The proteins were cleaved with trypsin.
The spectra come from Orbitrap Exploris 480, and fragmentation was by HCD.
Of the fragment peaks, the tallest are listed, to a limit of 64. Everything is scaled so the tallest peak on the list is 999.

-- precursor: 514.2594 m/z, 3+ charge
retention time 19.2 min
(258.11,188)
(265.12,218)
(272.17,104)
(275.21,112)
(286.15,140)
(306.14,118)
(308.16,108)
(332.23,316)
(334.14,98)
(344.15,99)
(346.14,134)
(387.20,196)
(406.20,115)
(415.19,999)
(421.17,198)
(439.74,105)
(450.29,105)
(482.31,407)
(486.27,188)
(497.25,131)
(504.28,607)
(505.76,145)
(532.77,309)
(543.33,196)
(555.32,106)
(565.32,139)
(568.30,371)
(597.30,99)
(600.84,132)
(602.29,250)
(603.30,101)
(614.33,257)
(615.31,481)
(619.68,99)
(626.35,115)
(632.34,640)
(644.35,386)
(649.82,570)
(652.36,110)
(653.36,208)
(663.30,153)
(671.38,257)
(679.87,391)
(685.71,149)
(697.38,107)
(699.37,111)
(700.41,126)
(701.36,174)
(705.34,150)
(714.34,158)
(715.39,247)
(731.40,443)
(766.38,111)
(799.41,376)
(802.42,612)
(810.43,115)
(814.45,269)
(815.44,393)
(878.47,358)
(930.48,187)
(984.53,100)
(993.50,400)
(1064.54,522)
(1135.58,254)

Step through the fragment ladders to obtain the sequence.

Neutral mass 1539.756 Da (precursor m/z 514.2594, 3+).

y fragments, read from the C-terminus, starting with one water and one proton (19.018):
y2 275.21: +256.19 = a gap consistent with K + K
y3 332.23: +57.02 = G
y5 504.28: +172.05 = maybe D + G; order not shown
y6 632.34: +128.06 = Q
y7 731.40: +99.06 = V
y8 878.47: +147.07 = F
y9 993.50: +115.03 = D
y10 1064.54: +71.04 = A
y11 1135.58: +71.04 = A
Step from the last y ion to MH+: 405.18 = a gap (residues unknown)

b series, read from the N-terminus, starting from a proton (1.007):
b(n) 406.20: +405.19 = a gap (residues unknown)
b(n) 663.30: +257.10 = maybe A + W, or C(+57.02) + P, or E + Q; order not shown

From these steps alone: [405.19]AADFVQ[172.05]G[256.19].

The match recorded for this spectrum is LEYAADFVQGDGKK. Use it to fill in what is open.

405.19 = LEY (calculated 405.190)
172.05 = GD (calculated 172.048)
256.19 = KK (calculated 256.190)
The peptide's calculated mass is 1539.757 Da.

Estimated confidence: 99%
Fragment assignments:
| m/z | ion |
|---|---|
| 632.34 | y6 |
| 504.28 | y5 |
| 649.82 | y12^2 |
| 1064.54 | y10 |
| 615.31 | y6-NH3 |
| 731.40 | y7 |
| 993.50 | y9 |
| 568.30 | y11^2 |
| 878.47 | y8 |
| 332.23 | y3 |
| 532.77 | y10^2 |
| 614.33 | y6-H2O |
| 1135.58 | y11 |
| 258.11 | int AAD |
| 714.34 | y13^2 |
| 663.30 | b6 |
| 705.34 | y13-H2O^2 |
| 306.14 | int YAA |
| 406.20 | b3 |
| 275.21 | y2 |
| 308.16 | y6-NH3^2 |
| 439.74 | y8^2 |
| 334.14 | int ADF |